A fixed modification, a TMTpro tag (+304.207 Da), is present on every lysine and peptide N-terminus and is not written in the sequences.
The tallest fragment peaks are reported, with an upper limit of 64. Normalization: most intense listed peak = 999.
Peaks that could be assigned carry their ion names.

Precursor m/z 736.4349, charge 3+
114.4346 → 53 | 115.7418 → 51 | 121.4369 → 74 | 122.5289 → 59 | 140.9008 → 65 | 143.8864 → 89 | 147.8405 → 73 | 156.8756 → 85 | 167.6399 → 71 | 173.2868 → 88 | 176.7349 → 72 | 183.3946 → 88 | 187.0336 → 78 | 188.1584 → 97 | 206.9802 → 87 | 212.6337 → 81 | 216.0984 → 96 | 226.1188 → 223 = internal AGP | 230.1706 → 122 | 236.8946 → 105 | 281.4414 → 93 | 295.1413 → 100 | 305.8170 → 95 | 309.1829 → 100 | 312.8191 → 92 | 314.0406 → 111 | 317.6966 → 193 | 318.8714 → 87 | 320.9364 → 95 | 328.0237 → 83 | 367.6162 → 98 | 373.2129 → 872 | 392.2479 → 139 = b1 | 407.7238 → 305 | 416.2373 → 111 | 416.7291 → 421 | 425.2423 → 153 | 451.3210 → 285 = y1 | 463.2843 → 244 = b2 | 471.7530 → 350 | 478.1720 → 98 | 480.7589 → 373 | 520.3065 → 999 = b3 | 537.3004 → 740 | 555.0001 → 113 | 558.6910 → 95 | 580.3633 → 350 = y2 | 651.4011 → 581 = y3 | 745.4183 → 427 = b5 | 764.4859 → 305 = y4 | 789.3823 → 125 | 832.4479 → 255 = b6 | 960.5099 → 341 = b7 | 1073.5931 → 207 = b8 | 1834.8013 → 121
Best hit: SAGPQSQLLASVIAEK
Certainty: 0.99
Mods: only the fixed ones
Chemical formula: C85[13C]14H169N21[15N]4O30
Calculated mass: 2206.2818 Da
Share of listed intensity explained: 40%
From protein: Beta-adducin (Add2, Q9QYB8)
Location: 512-527
Taxon: Mus musculus
Observed mass: 2206.283 Da
Stretches of unproven order: P4-Q5, L9-V12

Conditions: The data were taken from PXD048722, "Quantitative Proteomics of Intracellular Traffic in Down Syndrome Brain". The sample under study is from Mus musculus. Sample conditions: strain: Ts65Dn x B6C3F1 offspring; material: cerebral cortex synaptic fraction; extract: Triton-insoluble synaptic fraction. The protease used was trypsin. Measured on Orbitrap Fusion.